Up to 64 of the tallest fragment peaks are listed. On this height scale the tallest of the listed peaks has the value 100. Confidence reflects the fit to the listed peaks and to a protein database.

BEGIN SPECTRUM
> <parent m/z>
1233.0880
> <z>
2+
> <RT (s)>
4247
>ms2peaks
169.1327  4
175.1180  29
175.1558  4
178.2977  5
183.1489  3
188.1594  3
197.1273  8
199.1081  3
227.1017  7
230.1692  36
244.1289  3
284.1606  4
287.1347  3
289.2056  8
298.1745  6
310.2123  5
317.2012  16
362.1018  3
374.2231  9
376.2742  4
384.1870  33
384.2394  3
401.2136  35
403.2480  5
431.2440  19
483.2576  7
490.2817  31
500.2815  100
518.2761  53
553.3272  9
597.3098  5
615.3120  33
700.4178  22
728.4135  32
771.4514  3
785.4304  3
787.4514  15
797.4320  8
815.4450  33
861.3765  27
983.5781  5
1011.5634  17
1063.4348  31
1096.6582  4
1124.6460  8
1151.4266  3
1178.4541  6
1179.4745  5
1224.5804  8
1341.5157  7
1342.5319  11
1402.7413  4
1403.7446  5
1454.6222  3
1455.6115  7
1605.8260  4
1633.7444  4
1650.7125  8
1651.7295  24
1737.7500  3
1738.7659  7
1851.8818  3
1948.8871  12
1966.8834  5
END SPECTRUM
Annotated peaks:
175.12,y1
401.21,y3
500.28,y4
615.31,y5
861.38,y7
1063.43,y9
1178.45,y10
1341.52,y11
1454.62,y12
1650.71,y14
1737.75,y15
317.20,b1
374.22,b2
431.24,b3
518.28,b4
728.41,b6
815.45,b7
1011.56,b9
1124.65,b10
1402.74,b12
287.13,y2-NH3
384.19,y3-NH3
483.26,y4-NH3
797.43,b7-H2O
289.21,a1
403.25,a3
490.28,a4
700.42,a6
787.45,a7
1096.66,a10
1224.58,precursor-NH3^2
169.13,internal PV-CO
197.13,internal PV
199.11,internal PE-CO
227.10,internal PE
284.16,internal SPV
298.17,internal SPL
310.21,internal PVI
362.10,internal DMD
230.17,cleaved tag
1403.74,b12 iso1
Peptide call: [+229.1629]-SGGSPLSPVIYDSDMDDVPER
Confidence in the match: 99%
PTMs: a TMT 6/10/11-plex tag on the N-terminus; Calculated mass: 2464.1631 Da; Precursor error: -0.7 ppm; Matched intensity: 84%; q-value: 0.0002; Neutral mass: 2464.161 Da; Residues the ladder does not order: P5-L6, P8-V9, S13-D14, M15-D16, P19-E20

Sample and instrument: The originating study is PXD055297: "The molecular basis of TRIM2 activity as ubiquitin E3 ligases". Species listed for the study: Homo sapiens and Mus musculus. Recorded for this sample: method: TMT isobaric labelling, high pH reversed-phase fractionation, nanoLC-MS/MS DDA; fraction: fraction 7. Peptides were generated by digestion with trypsin. Note that fragmentation was by HCD.